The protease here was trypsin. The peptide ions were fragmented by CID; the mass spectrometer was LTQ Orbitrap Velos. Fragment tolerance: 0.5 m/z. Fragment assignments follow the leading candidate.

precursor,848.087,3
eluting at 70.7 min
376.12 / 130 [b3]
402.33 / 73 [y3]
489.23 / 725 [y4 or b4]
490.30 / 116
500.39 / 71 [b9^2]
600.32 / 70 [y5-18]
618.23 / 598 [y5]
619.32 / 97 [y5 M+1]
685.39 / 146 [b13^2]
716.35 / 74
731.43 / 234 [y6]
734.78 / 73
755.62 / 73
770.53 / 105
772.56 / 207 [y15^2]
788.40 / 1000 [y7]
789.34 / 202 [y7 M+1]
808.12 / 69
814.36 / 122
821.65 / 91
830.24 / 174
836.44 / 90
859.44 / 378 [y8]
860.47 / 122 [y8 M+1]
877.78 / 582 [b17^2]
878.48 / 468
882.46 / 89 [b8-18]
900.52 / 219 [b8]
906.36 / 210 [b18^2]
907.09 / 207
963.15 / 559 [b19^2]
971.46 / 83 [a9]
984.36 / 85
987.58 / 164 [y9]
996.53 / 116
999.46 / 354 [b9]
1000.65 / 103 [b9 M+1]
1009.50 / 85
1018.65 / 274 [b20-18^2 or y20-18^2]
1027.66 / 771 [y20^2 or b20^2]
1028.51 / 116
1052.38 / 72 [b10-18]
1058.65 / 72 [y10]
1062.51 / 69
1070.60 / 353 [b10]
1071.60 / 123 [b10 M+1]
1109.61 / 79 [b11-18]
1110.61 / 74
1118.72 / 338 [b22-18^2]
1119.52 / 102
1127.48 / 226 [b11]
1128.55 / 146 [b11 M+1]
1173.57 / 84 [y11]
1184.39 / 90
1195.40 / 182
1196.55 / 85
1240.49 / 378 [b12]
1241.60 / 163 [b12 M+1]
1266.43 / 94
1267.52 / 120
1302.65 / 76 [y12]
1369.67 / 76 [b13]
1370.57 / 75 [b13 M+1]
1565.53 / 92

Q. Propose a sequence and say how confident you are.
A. LM[Oxidation]DLPADQVAGLEDAQAGIESINR
Reliability: 99%
Competing matches: none close

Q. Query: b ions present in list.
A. b3, b8, b9, b10, b11, b12, b13, b17, b18 and b19.

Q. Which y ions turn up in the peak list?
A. y3, y5, y6, y7, y8, y9, y10, y11, y12 and y15.

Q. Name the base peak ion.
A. The identity of the m/z 788.40 peak is y7: the last 7 residues (GIESINR), charge 1+.

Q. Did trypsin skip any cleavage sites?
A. No missed cleavages.